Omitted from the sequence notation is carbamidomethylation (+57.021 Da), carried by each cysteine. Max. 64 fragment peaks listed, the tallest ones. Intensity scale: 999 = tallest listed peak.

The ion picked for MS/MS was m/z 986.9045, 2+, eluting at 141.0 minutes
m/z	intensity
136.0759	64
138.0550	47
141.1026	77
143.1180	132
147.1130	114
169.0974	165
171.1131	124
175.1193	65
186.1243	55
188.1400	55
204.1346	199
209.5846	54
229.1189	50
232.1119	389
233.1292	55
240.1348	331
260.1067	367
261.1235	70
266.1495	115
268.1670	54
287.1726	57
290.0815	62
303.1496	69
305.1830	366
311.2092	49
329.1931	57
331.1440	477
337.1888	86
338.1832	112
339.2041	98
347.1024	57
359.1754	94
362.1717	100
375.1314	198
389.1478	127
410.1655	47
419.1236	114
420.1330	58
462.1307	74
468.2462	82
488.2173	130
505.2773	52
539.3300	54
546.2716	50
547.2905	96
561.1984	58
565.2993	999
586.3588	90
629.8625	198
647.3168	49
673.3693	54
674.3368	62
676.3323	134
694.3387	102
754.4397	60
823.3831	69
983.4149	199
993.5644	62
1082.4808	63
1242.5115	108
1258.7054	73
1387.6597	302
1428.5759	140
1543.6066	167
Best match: GLCVDGECVCEEPYTGK
Conf.: 99%
Formula: C80H125N21O31S3
Monoisotopic mass: 1971.8013 Da
Mass error: -3.4 ppm
Bond coverage: 14 of 16
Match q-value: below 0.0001
Precursor neutral mass: 1971.794 Da
Order taken from the database: G1-L2, G6-E7
Fragment ions: {"immonium Y": 136.0759, "a2": 143.1180, "y1": 147.1130, "b2": 171.1131, "y2-H2O": 186.1243, "y2": 204.1346, "internal CV-CO": 232.1119, "internal PY-CO": 233.1292, "internal CV": 260.1067, "internal PY": 261.1235, "y3-H2O": 287.1726, "internal EC": 290.0815, "a3": 303.1496, "y3": 305.1830, "b3": 331.1440, "internal GEC": 347.1024, "internal PYT": 362.1717, "internal CVD": 375.1314, "internal ECV": 389.1478, "internal CEE": 419.1236, "internal DGEC": 462.1307, "y4": 468.2462, "internal LCVD": 488.2173, "y5-H2O": 547.2905, "y5": 565.2993, "y6-H2O": 676.3323, "y6": 694.3387, "y7": 823.3831, "y8": 983.4149, "y9": 1082.4808, "y10": 1242.5115, "y12": 1428.5759, "y13": 1543.6066}

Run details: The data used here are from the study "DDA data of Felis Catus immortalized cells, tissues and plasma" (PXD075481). organism=Felis catus. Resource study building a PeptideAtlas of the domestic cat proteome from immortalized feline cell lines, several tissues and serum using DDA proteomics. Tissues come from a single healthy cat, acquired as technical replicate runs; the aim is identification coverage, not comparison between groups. Sample details: material: brain tissue; health: healthy. The protein sample was treated with trypsin for digestion. MS instrument: Q Exactive HF | fragmentation: HCD.